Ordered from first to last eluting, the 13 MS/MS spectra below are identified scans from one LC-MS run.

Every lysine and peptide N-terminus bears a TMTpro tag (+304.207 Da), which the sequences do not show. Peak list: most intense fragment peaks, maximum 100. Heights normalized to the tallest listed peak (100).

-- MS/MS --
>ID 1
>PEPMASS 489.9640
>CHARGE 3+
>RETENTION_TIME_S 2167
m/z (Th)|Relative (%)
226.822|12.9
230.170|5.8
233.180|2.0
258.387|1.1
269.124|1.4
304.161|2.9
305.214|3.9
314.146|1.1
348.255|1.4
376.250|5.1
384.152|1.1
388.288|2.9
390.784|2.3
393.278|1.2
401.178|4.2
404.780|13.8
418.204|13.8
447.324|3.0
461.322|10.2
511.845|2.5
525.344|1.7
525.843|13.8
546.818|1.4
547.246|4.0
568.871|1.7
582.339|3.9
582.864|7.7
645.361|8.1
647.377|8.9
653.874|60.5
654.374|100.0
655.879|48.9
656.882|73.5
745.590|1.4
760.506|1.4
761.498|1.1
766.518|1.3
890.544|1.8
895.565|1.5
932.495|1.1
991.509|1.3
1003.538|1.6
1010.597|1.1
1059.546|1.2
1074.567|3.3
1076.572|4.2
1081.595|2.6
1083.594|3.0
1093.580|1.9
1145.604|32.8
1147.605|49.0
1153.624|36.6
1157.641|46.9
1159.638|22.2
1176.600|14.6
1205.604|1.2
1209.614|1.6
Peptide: AKLENER
Confidence: 90%
Mods: only the fixed ones
Error: -0.0 ppm
Cleavages seen: 5 of 6
Precursor neutral mass: 1466.870 Da
Marked peaks:
mz,ion
304.161,y2
418.204,y3
547.246,y4
546.818,y6^2+
376.250,b1
404.780,b2^2+
461.322,b3^2+
525.843,b4^2+
582.864,b5^2+
401.178,y3-17
348.255,a1
305.214,whole tag

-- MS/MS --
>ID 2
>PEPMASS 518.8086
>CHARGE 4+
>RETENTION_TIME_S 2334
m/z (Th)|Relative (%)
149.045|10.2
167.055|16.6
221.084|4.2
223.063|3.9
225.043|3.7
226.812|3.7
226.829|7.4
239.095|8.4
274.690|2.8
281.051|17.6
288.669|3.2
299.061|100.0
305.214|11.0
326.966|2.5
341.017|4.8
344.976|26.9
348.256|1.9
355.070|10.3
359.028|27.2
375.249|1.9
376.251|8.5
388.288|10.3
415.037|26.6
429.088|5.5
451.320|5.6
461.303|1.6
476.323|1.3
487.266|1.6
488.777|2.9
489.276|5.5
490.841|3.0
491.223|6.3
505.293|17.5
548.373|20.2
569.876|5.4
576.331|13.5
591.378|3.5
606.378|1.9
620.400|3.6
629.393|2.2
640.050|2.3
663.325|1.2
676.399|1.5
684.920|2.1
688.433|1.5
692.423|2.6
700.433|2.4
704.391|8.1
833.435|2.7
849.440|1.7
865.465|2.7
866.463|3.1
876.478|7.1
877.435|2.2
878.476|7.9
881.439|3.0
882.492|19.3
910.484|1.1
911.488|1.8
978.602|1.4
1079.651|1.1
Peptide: AEAQETSAKPK
Confidence: 99%
Mods: only the fixed ones
Error: -2.0 ppm
Cleavages seen: 9 of 10
Precursor neutral mass: 2071.205 Da
Marked peaks:
mz,ion
451.320,y1
548.373,y2
274.690,y2^2+
490.841,y3^2+
569.876,y5^2+
620.400,y6^2+
684.920,y7^2+
376.251,b1
505.293,b2
576.331,b3
704.391,b4
833.435,b5
348.256,a1
676.399,a4
305.214,whole tag

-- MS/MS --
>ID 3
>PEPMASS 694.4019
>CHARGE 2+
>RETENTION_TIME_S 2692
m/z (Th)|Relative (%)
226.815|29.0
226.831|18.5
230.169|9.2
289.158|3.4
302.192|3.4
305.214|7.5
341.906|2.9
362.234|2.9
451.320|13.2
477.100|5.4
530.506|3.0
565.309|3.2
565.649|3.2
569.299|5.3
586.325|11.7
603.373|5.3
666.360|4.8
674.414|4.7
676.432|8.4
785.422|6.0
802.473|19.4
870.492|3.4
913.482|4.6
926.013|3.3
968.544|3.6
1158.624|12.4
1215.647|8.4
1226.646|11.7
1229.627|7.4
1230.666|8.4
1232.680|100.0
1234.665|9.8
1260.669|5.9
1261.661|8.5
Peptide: GLQAQPSIGGR
Confidence: 99%
Mods: only the fixed ones
Error: -0.8 ppm
Cleavages seen: 6 of 10
Precursor neutral mass: 1386.789 Da
Marked peaks:
mz,ion
289.158,y3
586.325,y6
785.422,y8
913.482,y9
362.234,b1
603.373,b3
674.414,b4
802.473,b5
569.299,y6-17
968.544,b7-18
305.214,whole tag

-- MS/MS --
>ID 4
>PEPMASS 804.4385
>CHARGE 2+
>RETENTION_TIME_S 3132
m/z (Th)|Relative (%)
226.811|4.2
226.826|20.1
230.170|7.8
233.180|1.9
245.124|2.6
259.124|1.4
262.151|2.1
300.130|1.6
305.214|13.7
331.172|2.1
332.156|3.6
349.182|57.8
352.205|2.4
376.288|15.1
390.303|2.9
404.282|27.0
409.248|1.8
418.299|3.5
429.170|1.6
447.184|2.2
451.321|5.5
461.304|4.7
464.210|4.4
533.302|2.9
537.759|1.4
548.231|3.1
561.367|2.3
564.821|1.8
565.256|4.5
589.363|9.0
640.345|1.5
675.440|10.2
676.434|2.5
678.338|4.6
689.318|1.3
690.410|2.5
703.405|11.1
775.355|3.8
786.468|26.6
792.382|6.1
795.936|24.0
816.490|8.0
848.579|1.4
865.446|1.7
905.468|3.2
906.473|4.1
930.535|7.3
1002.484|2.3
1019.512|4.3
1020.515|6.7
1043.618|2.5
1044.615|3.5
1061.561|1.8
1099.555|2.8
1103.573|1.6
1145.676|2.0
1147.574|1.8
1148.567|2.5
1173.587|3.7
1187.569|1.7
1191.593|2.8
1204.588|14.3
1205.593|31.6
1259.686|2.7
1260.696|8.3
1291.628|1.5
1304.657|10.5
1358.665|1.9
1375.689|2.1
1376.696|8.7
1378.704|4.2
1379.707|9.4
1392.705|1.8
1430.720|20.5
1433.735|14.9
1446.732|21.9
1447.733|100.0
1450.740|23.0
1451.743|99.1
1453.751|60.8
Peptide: VGQNLNLTDSSR
Confidence: 99%
Mods: only the fixed ones
Error: +1.6 ppm
Cleavages seen: 10 of 11
Precursor neutral mass: 1606.862 Da
Marked peaks:
mz,ion
262.151,y2
349.182,y3
464.210,y4
565.256,y5
678.338,y6
792.382,y7
905.468,y8
1019.512,y9
1147.574,y10
1204.588,y11
404.282,b1
461.304,b2
589.363,b3
703.405,b4
816.490,b5
930.535,b6
1043.618,b7
1259.686,b9
245.124,y2-17
331.172,y3-18
332.156,y3-17
447.184,y4-17
548.231,y5-17
775.355,y7-17
1002.484,y9-17
1187.569,y11-17
376.288,a1
561.367,a3
300.130,int GQN
305.214,whole tag

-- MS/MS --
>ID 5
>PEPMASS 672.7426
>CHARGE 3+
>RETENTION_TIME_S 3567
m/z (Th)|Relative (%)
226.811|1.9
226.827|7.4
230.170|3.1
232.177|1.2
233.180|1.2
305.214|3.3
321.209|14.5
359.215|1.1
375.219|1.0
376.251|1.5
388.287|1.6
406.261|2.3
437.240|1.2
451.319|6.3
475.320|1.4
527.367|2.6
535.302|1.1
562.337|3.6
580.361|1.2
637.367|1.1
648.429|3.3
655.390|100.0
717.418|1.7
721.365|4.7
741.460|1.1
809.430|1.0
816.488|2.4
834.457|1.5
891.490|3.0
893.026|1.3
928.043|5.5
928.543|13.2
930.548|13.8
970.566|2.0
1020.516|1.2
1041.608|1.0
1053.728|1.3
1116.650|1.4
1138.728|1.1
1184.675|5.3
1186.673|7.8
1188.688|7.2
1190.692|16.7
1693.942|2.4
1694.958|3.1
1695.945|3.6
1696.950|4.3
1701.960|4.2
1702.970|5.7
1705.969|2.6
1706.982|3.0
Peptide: TEADLEGLKK
Confidence: 90%
Mods: only the fixed ones
Error: -1.2 ppm
Cleavages seen: 7 of 9
Precursor neutral mass: 2015.206 Da
Marked peaks:
mz,ion
451.319,y1
1053.728,y4
527.367,y4^2+
648.429,y6^2+
741.460,y8^2+
406.261,b1
535.302,b2
721.365,b4
834.457,b5
1020.516,b7
305.214,whole tag

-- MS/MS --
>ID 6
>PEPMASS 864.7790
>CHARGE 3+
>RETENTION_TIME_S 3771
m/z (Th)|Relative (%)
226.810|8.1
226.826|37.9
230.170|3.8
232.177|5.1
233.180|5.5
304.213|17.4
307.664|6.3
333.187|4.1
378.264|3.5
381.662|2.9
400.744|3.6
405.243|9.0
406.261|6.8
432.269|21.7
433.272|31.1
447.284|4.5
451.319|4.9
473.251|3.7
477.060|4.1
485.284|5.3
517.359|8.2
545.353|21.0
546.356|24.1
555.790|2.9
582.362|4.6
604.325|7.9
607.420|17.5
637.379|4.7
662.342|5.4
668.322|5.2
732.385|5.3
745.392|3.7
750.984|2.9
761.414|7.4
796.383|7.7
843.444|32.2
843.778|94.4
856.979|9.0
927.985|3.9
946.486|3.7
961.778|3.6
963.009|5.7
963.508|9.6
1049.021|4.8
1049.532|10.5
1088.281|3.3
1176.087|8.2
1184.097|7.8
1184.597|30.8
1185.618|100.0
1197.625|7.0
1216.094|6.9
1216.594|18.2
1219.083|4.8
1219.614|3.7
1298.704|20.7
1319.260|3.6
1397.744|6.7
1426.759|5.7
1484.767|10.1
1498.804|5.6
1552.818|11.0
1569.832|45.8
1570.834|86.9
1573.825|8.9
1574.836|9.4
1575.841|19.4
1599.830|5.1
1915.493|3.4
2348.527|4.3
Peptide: TM[Oxidation]DAGVNVSSLSWDSDKR
Confidence: 90%
Mods: oxidation on M2
Error: +0.2 ppm
Cleavages seen: 9 of 17
Precursor neutral mass: 2591.315 Da
Marked peaks:
mz,ion
607.420,y2
304.213,y2^2+
405.243,y4^2+
555.790,y6^2+
1197.625,y7
1397.744,y9
1484.767,y10
963.009,y15^2+
406.261,b1
668.322,b3
796.383,b5
604.325,b3-64
732.385,b5-64
378.264,a1
843.444,prec-64^3+
843.778,prec-64^3+ isotope
963.508,y15^2+ isotope

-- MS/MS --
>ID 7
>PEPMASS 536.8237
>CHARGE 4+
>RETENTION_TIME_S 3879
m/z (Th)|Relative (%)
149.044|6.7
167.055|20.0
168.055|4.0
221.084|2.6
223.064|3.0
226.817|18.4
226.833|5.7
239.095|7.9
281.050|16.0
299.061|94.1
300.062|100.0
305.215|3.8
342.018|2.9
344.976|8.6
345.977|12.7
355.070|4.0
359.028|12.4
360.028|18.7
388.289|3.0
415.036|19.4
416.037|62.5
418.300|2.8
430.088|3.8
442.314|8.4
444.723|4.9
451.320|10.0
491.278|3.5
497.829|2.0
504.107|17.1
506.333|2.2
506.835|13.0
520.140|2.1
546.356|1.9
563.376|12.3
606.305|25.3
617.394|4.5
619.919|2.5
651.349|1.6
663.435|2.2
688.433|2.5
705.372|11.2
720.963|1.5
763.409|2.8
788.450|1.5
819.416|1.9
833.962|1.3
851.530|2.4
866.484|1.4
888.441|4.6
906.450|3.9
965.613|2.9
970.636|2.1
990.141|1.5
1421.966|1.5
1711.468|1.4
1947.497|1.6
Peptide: ADDVNSLIEKK
Confidence: 99%
Mods: only the fixed ones
Error: -0.6 ppm
Cleavages seen: 9 of 10
Precursor neutral mass: 2143.266 Da
Marked peaks:
mz,ion
451.320,y1
442.314,y2^2+
506.835,y3^2+
563.376,y4^2+
619.919,y5^2+
663.435,y6^2+
491.278,b2
606.305,b3
705.372,b4
819.416,b5
906.450,b6
497.829,y3-18^2+
888.441,b6-18
305.215,whole tag

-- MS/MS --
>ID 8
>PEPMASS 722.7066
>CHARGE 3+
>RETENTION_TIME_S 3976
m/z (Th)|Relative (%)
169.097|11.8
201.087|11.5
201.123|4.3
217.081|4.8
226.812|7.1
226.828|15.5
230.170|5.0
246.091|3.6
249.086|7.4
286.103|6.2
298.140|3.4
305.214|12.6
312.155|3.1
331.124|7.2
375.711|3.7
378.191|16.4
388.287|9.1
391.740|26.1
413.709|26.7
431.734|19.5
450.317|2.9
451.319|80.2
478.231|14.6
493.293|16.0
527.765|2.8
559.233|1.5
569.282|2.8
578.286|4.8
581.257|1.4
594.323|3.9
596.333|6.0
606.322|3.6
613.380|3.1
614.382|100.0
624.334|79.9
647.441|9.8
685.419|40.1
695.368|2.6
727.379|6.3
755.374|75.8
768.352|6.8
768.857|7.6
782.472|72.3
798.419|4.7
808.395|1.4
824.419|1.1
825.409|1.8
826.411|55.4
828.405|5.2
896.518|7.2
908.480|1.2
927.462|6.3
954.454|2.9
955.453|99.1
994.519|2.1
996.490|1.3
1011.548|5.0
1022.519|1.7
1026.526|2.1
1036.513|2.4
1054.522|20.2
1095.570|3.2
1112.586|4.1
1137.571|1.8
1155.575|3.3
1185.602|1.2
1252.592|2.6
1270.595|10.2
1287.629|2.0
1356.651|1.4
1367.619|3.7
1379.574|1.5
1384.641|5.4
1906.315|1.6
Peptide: STMMAEVTDNPAYK
Confidence: 99%
Mods: only the fixed ones
Error: -0.6 ppm
Cleavages seen: 12 of 13
Precursor neutral mass: 2165.098 Da
Marked peaks:
mz,ion
451.319,y1
614.382,y2
685.419,y3
782.472,y4
391.740,y4^2+
896.518,y5
1011.548,y6
1112.586,y7
493.293,b2
624.334,b3
755.374,b4
826.411,b5
955.453,b6
1054.522,b7
1155.575,b8
1270.595,b9
1384.641,b10
994.519,y6-17
1095.570,y7-17
828.405,y12-18^2+
808.395,b5-18
1036.513,b7-18
1252.592,b9-18
1367.619,b10-17
596.333,a3
727.379,a4
798.419,a5
927.462,a6
1026.526,a7
1356.651,a10
169.097,int PA
201.087,int AE
201.123,int VT
217.081,int TD
331.124,int TDN
305.214,whole tag

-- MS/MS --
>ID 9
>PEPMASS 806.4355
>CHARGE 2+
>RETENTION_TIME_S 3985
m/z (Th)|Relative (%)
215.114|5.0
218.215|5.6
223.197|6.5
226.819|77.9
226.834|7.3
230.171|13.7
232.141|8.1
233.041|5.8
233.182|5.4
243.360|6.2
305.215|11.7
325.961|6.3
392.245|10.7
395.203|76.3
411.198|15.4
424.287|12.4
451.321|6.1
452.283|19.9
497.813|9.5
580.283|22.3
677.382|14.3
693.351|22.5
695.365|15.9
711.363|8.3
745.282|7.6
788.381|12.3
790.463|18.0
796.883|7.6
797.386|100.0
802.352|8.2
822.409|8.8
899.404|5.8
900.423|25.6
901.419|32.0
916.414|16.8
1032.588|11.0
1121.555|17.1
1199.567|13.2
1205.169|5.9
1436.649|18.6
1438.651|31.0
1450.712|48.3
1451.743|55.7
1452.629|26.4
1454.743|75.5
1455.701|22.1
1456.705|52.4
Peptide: SVGELLENQYR
Confidence: 90%
Mods: only the fixed ones
Error: -1.5 ppm
Cleavages seen: 5 of 10
Precursor neutral mass: 1610.856 Da
Marked peaks:
mz,ion
580.283,y4
822.409,y6
1121.555,y9
392.245,b1
677.382,b4
790.463,b5
1032.588,b7
305.215,whole tag

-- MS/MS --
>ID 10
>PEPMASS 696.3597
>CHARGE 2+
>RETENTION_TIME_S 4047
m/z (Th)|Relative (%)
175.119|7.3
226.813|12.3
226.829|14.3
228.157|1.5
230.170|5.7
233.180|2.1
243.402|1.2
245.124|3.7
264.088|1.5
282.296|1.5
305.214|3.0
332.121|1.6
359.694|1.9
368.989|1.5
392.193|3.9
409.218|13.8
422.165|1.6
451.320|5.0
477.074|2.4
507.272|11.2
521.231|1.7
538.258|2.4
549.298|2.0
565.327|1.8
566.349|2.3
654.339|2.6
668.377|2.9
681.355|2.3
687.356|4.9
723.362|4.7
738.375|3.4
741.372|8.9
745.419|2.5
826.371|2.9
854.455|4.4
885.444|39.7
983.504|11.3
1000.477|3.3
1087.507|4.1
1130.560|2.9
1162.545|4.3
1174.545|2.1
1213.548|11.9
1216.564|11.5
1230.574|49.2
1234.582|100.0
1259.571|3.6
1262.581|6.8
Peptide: SDFSLEFSR
Confidence: 99%
Mods: only the fixed ones
Error: -0.4 ppm
Cleavages seen: 8 of 8
Precursor neutral mass: 1390.705 Da
Marked peaks:
mz,ion
175.119,y1
409.218,y3
538.258,y4
738.375,y6
885.444,y7
1000.477,y8
507.272,b2
654.339,b3
741.372,b4
854.455,b5
983.504,b6
1130.560,b7
245.124,y2-17
392.193,y3-17
521.231,y4-17
723.362,b4-18
687.356,prec-18^2+
305.214,whole tag

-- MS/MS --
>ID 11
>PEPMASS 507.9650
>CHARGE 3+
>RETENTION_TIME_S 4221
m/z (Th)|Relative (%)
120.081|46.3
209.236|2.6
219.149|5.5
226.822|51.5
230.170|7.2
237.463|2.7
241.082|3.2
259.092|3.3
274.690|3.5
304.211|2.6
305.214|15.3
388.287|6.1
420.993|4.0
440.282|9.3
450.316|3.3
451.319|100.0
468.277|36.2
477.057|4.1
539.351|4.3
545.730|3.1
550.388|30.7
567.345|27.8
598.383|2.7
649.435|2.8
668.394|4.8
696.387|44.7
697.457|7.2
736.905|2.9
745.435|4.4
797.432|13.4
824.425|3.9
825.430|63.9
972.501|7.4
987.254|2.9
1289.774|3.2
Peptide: YVEEFVK
Confidence: 99%
Mods: only the fixed ones
Error: -0.3 ppm
Cleavages seen: 6 of 6
Precursor neutral mass: 1520.873 Da
Marked peaks:
mz,ion
451.319,y1
550.388,y2
697.457,y3
468.277,b1
567.345,b2
696.387,b3
825.430,b4
972.501,b5
440.282,a1
539.351,a2
668.394,a3
797.432,a4
241.082,int EE-18
259.092,int EE
120.081,imm(F)
305.214,whole tag

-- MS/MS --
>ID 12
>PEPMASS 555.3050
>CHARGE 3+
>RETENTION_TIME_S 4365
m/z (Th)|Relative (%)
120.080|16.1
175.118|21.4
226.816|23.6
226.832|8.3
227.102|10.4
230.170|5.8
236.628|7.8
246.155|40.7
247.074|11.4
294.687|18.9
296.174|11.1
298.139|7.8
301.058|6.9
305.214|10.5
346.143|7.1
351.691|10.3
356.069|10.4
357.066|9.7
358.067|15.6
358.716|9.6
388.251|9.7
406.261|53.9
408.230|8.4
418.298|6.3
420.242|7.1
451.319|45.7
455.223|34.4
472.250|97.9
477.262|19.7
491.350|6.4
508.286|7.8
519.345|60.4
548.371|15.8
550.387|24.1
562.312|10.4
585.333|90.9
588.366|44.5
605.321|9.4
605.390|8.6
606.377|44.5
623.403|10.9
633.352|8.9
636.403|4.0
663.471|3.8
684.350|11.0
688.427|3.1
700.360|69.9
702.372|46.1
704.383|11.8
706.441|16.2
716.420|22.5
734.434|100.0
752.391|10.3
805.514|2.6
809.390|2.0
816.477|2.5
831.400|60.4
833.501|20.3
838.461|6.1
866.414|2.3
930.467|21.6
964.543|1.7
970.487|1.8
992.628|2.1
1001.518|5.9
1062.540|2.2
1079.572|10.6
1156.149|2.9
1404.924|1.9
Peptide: TLSQVMDIPEAR
Confidence: 99%
Mods: only the fixed ones
Error: -0.2 ppm
Cleavages seen: 10 of 11
Precursor neutral mass: 1662.893 Da
Marked peaks:
mz,ion
175.118,y1
246.155,y2
472.250,y4
236.628,y4^2+
585.333,y5
700.360,y6
831.400,y7
930.467,y8
406.261,b1
519.345,b2
606.377,b3
734.434,b4
833.501,b5
964.543,b6
1079.572,b7
455.223,y4-17
588.366,b3-18
716.420,b4-18
816.477,b5-17
1062.540,b7-17
491.350,a2
706.441,a4
227.102,int PE
247.074,int MD
298.139,int PEA
346.143,int VMD
305.214,whole tag

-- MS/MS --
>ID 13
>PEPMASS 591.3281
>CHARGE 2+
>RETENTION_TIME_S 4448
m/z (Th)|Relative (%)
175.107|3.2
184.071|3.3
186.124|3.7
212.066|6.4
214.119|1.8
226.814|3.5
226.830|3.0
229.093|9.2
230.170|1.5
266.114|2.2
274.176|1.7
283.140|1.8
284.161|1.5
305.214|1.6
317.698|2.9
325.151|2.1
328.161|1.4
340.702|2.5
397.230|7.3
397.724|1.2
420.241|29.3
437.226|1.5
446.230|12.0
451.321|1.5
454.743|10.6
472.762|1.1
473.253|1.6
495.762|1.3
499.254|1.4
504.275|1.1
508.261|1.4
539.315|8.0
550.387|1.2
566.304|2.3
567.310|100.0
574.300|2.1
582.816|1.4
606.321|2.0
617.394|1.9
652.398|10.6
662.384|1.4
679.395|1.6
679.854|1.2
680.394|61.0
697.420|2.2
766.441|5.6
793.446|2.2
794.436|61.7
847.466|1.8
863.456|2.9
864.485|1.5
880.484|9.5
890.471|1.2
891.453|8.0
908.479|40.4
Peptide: DFINNVGV
Confidence: 99%
Mods: only the fixed ones
Error: +0.3 ppm
Cleavages seen: 6 of 7
Precursor neutral mass: 1180.642 Da
Marked peaks:
mz,ion
175.107,y2
274.176,y3
420.241,b1
567.310,b2
680.394,b3
794.436,b4
908.479,b5
662.384,b3-18
890.471,b5-18
891.453,b5-17
539.315,a2
652.398,a3
766.441,a4
880.484,a5
582.816,prec-17^2+
186.124,int NV-28
214.119,int NV
229.093,int NN
328.161,int NNV
305.214,whole tag

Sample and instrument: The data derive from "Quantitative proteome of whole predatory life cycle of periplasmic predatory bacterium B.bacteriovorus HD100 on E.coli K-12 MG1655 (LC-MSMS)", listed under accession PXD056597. Biological source: Bdellovibrio bacteriovorus HD100. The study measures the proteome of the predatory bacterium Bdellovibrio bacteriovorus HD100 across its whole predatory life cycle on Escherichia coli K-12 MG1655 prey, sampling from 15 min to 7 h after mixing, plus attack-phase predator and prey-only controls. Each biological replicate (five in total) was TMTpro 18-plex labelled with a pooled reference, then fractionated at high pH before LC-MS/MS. Sample conditions: strain: HD100 and K-12 MG1655; material: cell pellet; genotype: wild type; medium: Ca/HEPES buffer. Cleaved with trypsin. Acquisition was done on Orbitrap Fusion Lumos.